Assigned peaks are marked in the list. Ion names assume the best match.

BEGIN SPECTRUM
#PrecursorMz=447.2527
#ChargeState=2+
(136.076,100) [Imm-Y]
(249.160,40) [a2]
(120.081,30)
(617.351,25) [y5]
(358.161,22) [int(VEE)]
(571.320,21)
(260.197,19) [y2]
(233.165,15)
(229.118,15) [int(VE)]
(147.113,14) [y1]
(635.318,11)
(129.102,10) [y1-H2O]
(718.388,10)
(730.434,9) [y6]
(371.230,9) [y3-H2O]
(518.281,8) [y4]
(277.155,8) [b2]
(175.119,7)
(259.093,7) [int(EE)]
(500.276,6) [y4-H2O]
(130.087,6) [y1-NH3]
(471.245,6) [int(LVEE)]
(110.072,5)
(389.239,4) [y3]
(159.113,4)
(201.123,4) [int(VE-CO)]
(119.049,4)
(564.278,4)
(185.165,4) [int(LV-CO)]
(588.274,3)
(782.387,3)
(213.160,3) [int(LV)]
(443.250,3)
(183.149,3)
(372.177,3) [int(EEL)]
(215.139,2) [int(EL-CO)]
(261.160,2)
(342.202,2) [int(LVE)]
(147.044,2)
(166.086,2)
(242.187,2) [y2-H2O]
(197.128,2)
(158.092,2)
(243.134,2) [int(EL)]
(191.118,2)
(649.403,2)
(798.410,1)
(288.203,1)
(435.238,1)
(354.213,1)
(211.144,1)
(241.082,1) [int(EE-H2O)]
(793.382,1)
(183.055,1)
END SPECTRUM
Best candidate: YLVEELK - 0.50 / YLVEEIK - 0.50
These differ only by I and L, which have the same mass.
Observed mass: 892.491 Da

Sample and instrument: The study covers Spodoptera frugiperda and Trichoplusia ni. The sample: strain: Sf21; material: cells; extract: tryptic peptides, high pH reversed-phase prefractionated; method: MaxQuant Andromeda peak list, HCD FTMS. The sample was digested using trypsin. The peak lists were processed by MaxQuant, which moves fragments of known charge to their 1+ m/z.